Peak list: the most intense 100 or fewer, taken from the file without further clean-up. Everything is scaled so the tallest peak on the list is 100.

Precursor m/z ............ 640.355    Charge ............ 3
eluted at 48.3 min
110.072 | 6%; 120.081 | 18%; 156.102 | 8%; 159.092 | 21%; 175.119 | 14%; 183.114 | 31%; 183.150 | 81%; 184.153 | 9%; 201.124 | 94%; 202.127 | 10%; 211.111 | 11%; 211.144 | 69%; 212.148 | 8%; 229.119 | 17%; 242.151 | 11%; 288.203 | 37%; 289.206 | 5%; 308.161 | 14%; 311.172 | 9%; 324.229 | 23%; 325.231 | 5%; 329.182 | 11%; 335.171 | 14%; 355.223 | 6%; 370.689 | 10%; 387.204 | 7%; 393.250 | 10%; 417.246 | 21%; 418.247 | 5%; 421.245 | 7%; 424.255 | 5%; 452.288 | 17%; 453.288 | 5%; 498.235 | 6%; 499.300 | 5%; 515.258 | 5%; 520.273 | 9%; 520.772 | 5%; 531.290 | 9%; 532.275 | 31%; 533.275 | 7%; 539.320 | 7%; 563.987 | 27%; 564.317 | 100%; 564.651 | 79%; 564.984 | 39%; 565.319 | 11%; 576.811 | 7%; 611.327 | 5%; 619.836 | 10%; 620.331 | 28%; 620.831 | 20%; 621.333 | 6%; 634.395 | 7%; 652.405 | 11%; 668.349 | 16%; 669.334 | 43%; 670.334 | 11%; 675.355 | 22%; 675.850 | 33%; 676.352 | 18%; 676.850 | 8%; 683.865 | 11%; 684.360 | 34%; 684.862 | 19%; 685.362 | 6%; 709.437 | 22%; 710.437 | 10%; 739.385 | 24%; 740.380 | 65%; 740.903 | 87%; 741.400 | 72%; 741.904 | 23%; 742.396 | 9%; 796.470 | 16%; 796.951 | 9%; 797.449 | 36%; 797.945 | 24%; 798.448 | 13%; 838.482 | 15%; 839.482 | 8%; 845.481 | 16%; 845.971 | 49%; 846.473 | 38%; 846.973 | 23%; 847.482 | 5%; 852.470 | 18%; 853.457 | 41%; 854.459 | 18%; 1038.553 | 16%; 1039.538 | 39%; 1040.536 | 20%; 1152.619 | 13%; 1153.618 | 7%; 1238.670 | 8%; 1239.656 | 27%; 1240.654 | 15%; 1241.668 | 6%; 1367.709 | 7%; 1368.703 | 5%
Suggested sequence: EVPLLQSLWLAHN(+0.98)EIR
P(correct): 99%
Other possibilities: none found
Elemental formula: C88H139N23O25; Protein match: Immunoglobulin superfamily containing leucine-rich repeat protein (ISLR, O14498); Protein positions: 72-87
Peak assignments:
564.317 → y(14)^3
201.124 → a(2)
740.903 → y(12)^2
183.150 → PL-CO internal
564.651 → y(14)^3+i
741.400 → y(12)^2+i
211.144 → PL internal
740.380 → y(6)
845.971 → y(14)^2
669.334 → y(5)
853.457 → y(7)
564.984 → y(14)^3+2i
1039.538 → y(8)
846.473 → y(14)^2+i
288.203 → y(2)
797.449 → y(13)^2
684.360 → y(11)^2
675.850 → y(11)-NH3^2
532.275 → y(4)
620.331 → y(10)^2
1239.656 → y(10)
797.945 → y(13)^2+i
846.973 → y(14)^2+2i
741.904 → y(12)^2+2i
324.229 → PLL internal
675.355 → y(11)-H2O^2
417.246 → y(3)
159.092 → immonium W
620.831 → y(10)^2+i
1040.536 → y(8)+i
684.862 → y(11)^2+i
676.352 → y(11)-NH3^2+i
854.459 → y(7)+i
229.119 → b(2)
452.288 → PLLQ internal
1240.654 → y(10)+i
308.161 → b(3)-H2O
175.119 → y(1)
335.171 → y(5)^2
798.448 → y(13)^2+2i
1152.619 → y(9)
242.151 → LQ internal
670.334 → y(5)+i
565.319 → y(14)^3+3i
652.405 → PLLQSL internal
211.111 → b(2)-H2O
329.182 → LQS internal
370.689 → y(6)^2
202.127 → a(2)+i
311.172 → LQS-H2O internal
184.153 → PL-CO internal+i
520.273 → y(8)^2
212.148 → PL internal+i
676.850 → y(11)-NH3^2+2i
421.245 → b(4)-H2O
533.275 → y(4)+i
387.204 → SLW internal
1153.618 → y(9)+i
539.320 → PLLQS internal
1367.709 → y(11)
576.811 → y(9)^2
621.333 → y(10)^2+2i
685.362 → y(11)^2+2i
110.072 → immonium H
1368.703 → y(11)+i
847.482 → y(14)^2+3i
520.772 → y(8)^2+i
611.327 → y(10)-H2O^2
453.288 → PLLQ internal+i
289.206 → y(2)+i
325.231 → PLL internal+i
418.247 → y(3)+i

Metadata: The sample was prepared from Homo sapiens. Cleaved with trypsin. How were the ions fragmented? By HCD.